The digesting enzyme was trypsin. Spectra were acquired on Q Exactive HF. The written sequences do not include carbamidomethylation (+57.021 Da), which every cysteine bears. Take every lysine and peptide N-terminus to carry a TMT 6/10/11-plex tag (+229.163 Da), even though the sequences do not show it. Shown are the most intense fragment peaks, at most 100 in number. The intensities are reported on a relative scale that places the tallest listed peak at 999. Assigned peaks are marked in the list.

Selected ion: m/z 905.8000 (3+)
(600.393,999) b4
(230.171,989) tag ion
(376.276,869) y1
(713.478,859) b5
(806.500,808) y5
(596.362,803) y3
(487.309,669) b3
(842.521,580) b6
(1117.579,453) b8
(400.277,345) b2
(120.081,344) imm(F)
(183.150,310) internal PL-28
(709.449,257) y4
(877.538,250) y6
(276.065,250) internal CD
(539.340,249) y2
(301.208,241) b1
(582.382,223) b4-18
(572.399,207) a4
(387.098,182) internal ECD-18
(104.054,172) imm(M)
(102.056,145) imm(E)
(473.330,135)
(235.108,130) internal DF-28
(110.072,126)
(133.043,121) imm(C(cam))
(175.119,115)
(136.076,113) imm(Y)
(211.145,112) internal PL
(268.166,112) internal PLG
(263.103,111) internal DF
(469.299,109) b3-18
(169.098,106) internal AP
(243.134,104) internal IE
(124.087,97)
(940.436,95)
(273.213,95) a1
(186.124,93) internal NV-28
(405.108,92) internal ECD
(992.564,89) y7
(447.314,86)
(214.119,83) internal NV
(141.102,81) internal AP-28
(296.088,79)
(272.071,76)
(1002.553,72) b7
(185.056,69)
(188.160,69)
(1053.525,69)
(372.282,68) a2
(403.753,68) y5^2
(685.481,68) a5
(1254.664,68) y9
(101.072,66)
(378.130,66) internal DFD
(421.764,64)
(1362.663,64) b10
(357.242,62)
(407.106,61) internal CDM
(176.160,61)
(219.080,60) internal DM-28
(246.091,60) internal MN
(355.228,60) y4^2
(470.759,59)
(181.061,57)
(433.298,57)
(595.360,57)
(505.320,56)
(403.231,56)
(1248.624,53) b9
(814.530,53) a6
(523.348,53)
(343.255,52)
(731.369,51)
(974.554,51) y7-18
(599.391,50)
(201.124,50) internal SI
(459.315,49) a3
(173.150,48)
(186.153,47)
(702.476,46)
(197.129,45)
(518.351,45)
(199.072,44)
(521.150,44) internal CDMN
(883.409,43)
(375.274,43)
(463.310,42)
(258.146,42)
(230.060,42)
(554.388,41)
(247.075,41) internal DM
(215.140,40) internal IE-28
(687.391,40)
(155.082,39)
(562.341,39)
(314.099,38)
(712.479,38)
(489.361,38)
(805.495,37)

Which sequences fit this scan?
AVSIIECDMNVDFDAPLGYK, 99%